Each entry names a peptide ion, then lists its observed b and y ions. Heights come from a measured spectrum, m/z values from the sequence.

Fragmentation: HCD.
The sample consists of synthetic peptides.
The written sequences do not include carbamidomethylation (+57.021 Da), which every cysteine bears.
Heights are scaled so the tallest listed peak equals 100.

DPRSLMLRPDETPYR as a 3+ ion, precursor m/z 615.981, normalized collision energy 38
175.1190(80) <y1>
213.0870(8) <b2>
218.1212(3) <y3^2+>
338.1823(2) <y2>
369.1881(3) <b3>
435.2350(17) <y3>
439.2061(11) <y7^2+>
456.2201(2) <b4>
517.2567(5) <y8^2+>
533.7949(100) <b9^2+>
536.2827(30) <y4>
573.7988(4) <y9^2+>
639.3190(13) <y10^2+>
665.3253(59) <y5>
695.8610(14) <y11^2+>
706.3536(6) <b12^2+>
739.3770(61) <y12^2+>
780.3522(13) <y6>
813.4287(8) <b7>
877.4050(67) <y7>

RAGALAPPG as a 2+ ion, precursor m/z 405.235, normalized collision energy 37
173.0921(100) <y2>
228.1455(1) <b2>
270.1448(77) <y3>
285.1670(1) <b3>
341.1819(1) <y4>
356.2041(19) <b4>
469.2881(64) <b5>
540.3253(85) <b6>
637.3780(1) <b7>

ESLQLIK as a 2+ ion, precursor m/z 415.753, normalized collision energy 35
147.1128(100) <y1>
217.0819(4) <b2>
260.1969(51) <y2>
307.7154(1) <y5^2+>
373.2809(41) <y3>
458.2245(1) <b4>
501.3395(28) <y4>
614.4236(16) <y5>
701.4556(8) <y6>

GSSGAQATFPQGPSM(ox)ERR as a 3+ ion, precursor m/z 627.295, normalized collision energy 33
145.0608(17) <b2>
166.1137(4) <y2^2+>
175.1190(9) <y1>
232.0928(2) <b3>
289.1143(3) <b4>
331.2201(13) <y2>
360.1514(7) <b5>
424.7058(5) <y7^2+>
488.2100(2) <b6>
488.7351(2) <y8^2+>
537.2615(44) <y9^2+>
559.2471(1) <b7>
607.2980(1) <y4>
610.7957(25) <y10^2+>
661.3195(61) <y11^2+>
696.8381(100) <y12^2+>
760.8674(60) <y13^2+>
796.3859(18) <y14^2+>
824.8967(30) <y15^2+>
848.4043(1) <y7>
868.4127(14) <y16^2+>
1073.5156(2) <y9>

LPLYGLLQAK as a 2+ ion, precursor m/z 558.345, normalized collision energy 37
147.1128(10) <y1>
211.1441(96) <b2>
218.1499(18) <y2>
324.2282(9) <b3>
346.2085(27) <y3>
396.7343(1) <y7^2+>
453.2764(1) <y8^2+>
459.2926(30) <y4>
487.2915(2) <b4>
501.8028(19) <y9^2+>
544.3130(13) <b5>
572.3766(9) <y5>
629.3981(61) <y6>
657.3970(9) <b6>
770.4811(1) <b7>
792.4614(100) <y7>
898.5397(1) <b8>
905.5455(41) <y8>
1002.5983(9) <y9>

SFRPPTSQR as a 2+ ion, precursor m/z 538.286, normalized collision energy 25
175.1190(30) <y1>
235.1077(5) <b2>
343.1850(14) <y6^2+>
343.6847(5) <b6^2+>
391.2088(65) <b3>
588.3100(5) <y5>
685.3628(100) <y6>
686.3621(25) <b6>
773.3940(6) <b7>
901.4526(18) <b8>

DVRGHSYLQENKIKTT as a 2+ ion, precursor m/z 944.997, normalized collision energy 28
221.1132(2) <y2>
349.2082(39) <y3>
371.2037(6) <b3>
428.2252(1) <b4>
462.2922(10) <y4>
528.7647(4) <b9^2+>
565.2841(7) <b5>
590.3872(4) <y5>
593.2860(4) <b10^2+>
650.3074(9) <b11^2+>
652.3162(5) <b6>
704.4301(6) <y6>
714.3549(48) <b12^2+>
770.8970(90) <b13^2+>
815.3795(7) <b7>
833.4727(4) <y7>
834.9445(100) <b14^2+>
837.9497(3) <y14^2+>
885.4683(63) <b15^2+>
887.4839(64) <y15^2+>
928.4636(11) <b8>
961.5313(3) <y8>
1056.5221(9) <b9>
1074.6154(2) <y9>
1185.5647(10) <b10>
1299.6077(5) <b11>
1427.7026(6) <b12>
1540.7866(3) <b13>